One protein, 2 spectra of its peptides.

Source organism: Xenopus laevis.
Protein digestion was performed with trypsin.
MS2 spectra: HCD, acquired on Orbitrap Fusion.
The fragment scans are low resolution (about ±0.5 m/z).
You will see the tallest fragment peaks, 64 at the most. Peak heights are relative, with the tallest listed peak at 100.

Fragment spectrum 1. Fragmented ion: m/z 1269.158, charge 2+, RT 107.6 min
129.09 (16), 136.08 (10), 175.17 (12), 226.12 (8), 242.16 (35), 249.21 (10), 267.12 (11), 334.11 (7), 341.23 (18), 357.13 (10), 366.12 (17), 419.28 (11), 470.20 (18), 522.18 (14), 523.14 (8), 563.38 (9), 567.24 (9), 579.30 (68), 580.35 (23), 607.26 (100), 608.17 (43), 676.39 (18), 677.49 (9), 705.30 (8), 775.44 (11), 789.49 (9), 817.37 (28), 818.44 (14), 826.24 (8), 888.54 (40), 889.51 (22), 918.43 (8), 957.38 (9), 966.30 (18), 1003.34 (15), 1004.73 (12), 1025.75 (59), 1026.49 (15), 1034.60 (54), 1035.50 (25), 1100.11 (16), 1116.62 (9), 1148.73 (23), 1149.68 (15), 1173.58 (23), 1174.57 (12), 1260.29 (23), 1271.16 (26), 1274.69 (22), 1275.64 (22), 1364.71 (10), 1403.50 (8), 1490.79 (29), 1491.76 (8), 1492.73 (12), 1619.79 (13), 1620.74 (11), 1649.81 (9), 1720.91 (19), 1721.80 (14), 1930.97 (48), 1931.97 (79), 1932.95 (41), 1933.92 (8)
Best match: LQVEHPITECITGLDLVQEMIR (confidence 99%)
Identified fragments:
* 607.26 = b_5
* 579.30 = a_5
* 1025.75 = y_18-18^2+
* 1034.60 = y_18^2+
* 1930.97 = y_17
* 608.17 = b_5 isotope
* 888.54 = y_7
* 242.16 = b_2
* 1490.79 = y_13
* 817.37 = b_7
* 1148.73 = y_20^2+
* 1260.29 = parent-18^2+
* 1173.58 = y_10
* 1274.69 = y_11
* 889.51 = y_7 isotope
* 1275.64 = y_11 isotope
* 1720.91 = y_15
* 341.23 = b_3
* 470.20 = b_4
* 676.39 = y_5
* 966.30 = y_17^2+
* 1721.80 = y_15 isotope
* 818.44 = b_7 isotope
* 1619.79 = y_14
* 175.17 = y_1
* 1174.57 = y_10 isotope
* 775.44 = y_6
* 419.28 = y_3
* 1620.74 = y_14 isotope
* 1364.71 = b_12
* 789.49 = a_7
* 1649.81 = b_15
* 677.49 = y_5 isotope
* 1116.62 = y_9
* 918.43 = b_8
* 1491.76 = y_13 isotope

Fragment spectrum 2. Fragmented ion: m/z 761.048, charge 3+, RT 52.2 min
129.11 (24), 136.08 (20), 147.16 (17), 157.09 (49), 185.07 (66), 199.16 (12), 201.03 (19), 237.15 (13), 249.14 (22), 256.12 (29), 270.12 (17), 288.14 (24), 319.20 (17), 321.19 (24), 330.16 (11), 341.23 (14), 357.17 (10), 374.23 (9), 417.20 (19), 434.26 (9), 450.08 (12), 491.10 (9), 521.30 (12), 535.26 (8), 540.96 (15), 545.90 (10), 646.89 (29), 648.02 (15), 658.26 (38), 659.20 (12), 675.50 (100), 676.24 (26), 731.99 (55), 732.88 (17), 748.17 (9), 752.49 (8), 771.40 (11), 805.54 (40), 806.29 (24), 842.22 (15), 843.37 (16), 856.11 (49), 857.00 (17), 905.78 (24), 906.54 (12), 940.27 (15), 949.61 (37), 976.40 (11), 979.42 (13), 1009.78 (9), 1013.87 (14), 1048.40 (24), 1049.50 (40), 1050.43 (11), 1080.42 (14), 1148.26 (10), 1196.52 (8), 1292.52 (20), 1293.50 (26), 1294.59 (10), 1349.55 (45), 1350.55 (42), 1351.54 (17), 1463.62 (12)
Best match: LAAESVTFIGPDTHAIHAMGDK (confidence 99%)
Identified fragments:
* 675.50 = y_13^2+
* 185.07 = b_2
* 731.99 = y_14^2+
* 157.09 = a_2
* 856.11 = y_16^2+
* 1349.55 = y_13
* 1350.55 = y_13 isotope
* 1049.50 = y_20^2+
* 805.54 = y_15^2+
* 658.26 = y_6
* 646.89 = y_12^2+
* 256.12 = b_3
* 676.24 = y_19^3+
* 905.78 = y_17^2+
* 1292.52 = y_12
* 319.20 = y_3
* 147.16 = y_1
* 540.96 = y_10^2+
* 1080.42 = y_10
* 1013.87 = y_19^2+
* 979.42 = y_9
* 450.08 = y_4
* 659.20 = y_6 isotope
* 521.30 = y_5
* 771.40 = y_7
* 357.17 = a_4

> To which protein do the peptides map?
Propionyl-CoA carboxylase alpha chain, mitochondrial (pcca.L, A0A1L8HH71).

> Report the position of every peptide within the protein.
LAAESVTFIGPDTHAIHAMGDK (152-173), LQVEHPITECITGLDLVQEMIR (350-371).

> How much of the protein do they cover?
The sequence coverage is 44 of 724 residues, equal to 6%.